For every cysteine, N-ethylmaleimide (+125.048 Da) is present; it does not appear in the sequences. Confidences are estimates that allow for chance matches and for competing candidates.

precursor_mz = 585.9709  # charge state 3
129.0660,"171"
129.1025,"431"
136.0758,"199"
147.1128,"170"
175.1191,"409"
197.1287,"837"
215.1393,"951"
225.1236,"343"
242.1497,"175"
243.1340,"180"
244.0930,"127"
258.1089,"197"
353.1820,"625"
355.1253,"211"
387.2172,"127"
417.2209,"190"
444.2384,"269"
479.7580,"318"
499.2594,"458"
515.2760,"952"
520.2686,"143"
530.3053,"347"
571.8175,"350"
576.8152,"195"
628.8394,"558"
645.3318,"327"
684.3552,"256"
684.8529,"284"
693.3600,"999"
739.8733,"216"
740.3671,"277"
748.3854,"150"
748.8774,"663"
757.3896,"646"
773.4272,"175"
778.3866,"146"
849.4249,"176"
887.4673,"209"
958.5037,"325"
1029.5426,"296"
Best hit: ELQENIAANKDINQR
Reliability: 0.99
PTMs: none
Chemical formula: C72H122N24O27
Theoretical neutral mass: 1754.8911 Da
Share of listed intensity explained: 74%
Bonds covered: 12 of 14
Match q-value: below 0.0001
Species: Drosophila melanogaster
Precursor neutral mass: 1754.891 Da
Fragment matches:
y1	175.1191
a2	215.1393
b2-H2O	225.1236
internal LQ	242.1497
b2	243.1340
internal EN	244.0930
internal QE	258.1089
b3-H2O	353.1820
y6^2	387.2172
y3	417.2209
y7^2	444.2384
y8^2	479.7580
y9^2	515.2760
y4	530.3053
y10^2	571.8175
y11^2	628.8394
y5	645.3318
y12-H2O^2	684.3552
y12-NH3^2	684.8529
y12^2	693.3600
y13-H2O^2	748.3854
y13-NH3^2	748.8774
y13^2	757.3896
y6	773.4272
y7	887.4673
y8	958.5037
y9	1029.5426

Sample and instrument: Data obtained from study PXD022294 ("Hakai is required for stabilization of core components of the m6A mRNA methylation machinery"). The specimen is from Drosophila melanogaster. Experimental condition: strain: S2R+; material: cells; genotype: control knockdown (lacZ dsRNA). The digestion used trypsin. Instrument: Q Exactive Plus; fragmentation: HCD.